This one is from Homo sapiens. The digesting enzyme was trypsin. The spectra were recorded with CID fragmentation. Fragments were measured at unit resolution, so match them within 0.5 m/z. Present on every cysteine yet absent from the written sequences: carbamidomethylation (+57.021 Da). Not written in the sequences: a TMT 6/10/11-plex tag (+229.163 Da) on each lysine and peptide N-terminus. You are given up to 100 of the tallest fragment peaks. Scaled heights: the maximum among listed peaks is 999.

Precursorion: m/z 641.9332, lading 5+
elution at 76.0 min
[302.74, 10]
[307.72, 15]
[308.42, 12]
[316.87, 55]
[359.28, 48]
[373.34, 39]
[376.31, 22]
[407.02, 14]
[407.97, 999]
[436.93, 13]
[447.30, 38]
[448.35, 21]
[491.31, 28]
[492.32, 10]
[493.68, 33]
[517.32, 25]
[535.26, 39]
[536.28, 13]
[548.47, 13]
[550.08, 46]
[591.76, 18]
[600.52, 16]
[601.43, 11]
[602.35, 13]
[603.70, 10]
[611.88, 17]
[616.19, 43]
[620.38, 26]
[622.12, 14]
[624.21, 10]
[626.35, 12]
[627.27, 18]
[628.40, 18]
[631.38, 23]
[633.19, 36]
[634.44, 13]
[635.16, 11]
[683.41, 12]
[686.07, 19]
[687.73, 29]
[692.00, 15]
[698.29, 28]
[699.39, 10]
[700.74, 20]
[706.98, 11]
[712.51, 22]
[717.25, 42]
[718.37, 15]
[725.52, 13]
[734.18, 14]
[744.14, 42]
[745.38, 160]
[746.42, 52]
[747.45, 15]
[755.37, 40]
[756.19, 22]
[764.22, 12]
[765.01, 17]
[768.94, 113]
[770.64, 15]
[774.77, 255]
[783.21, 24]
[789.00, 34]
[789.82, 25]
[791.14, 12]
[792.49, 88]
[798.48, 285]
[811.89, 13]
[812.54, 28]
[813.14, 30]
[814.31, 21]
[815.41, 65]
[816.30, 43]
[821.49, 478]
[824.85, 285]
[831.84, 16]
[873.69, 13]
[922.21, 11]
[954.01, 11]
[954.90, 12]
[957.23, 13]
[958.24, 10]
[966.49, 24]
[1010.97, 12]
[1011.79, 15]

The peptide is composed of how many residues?
Peptide length = 25 residues.

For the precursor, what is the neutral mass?
By the relation M = (m/z − 1.00728) × 5, M is 3204.630 Da.

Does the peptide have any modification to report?
No, none to report.

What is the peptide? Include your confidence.
GFTPIPGTIEMLHPWNNEGAPPEDK
Reliability: 99%

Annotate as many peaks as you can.
y1 = 376.31 | y5^2+ = 407.97 | y2 = 491.31 | y2 M+1 = 492.32 | b3-18 = 517.32 | b3 = 535.26 | b3 M+1 = 536.28 | y3 = 620.38 | y4 = 717.25 | y4 M+1 = 718.37 | b5 = 745.38 | b5 M+1 = 746.42 | b13^2+ = 812.54 | y20^3+ = 821.49

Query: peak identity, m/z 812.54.
You are looking at b13^2+ at m/z 812.54, which corresponds to the first 13 residues (GFTPIPGTIEMLH), charge 2+.

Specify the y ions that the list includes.
y1, y2, y3, y4, y5 and y20.

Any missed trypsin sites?
It has none.

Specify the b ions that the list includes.
b3, b5 and b13.